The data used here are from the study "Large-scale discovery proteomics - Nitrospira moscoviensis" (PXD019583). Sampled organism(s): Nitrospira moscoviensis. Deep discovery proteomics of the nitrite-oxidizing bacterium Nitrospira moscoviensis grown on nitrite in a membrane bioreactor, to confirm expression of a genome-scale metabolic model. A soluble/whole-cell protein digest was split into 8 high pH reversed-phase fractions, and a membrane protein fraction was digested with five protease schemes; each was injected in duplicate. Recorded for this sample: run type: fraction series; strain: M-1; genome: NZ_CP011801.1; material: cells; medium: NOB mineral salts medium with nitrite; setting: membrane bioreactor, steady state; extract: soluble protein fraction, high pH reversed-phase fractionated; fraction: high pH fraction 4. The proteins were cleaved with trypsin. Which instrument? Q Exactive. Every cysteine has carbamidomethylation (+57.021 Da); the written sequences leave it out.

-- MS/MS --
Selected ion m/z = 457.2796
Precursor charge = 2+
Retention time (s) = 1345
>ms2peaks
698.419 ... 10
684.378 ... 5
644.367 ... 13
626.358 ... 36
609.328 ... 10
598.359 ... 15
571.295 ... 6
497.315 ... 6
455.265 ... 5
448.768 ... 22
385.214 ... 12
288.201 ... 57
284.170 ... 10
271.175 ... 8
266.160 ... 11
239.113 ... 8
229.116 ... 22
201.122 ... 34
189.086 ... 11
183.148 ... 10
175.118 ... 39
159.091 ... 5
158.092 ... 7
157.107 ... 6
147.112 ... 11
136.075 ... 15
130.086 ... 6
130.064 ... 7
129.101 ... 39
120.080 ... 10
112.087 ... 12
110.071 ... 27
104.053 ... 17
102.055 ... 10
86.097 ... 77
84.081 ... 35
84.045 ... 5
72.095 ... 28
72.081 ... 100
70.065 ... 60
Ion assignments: 175.118 (y1), 288.201 (y2), 644.367 (y6), 497.315 (b5), 626.358 (b6), 157.107 (y1-H2O), 158.092 (y1-NH3), 271.175 (y2-NH3), 609.328 (b6-NH3), 598.359 (a6), 448.768 (parent-NH3++), 72.081 (V immonium), 84.045 (E-H2O immonium), 86.097 (L/I immonium), 102.055 (E immonium), 112.087 (R-NH3 immonium)
Proposed sequence: RLGVAEIR - high, 95%
Modified residues: none
Monoisotopic mass: 912.5505 Da
Precursor mass error: -6.4 ppm
Explained intensity: 51%
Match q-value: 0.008
Protein match: Proteasome subunit alpha (prcA, A0A0K2GH61)
Protein's organism: Nitrospira moscoviensis
Measured neutral mass: 912.545 Da
Residues the ladder does not order: R1-L2, G3-A5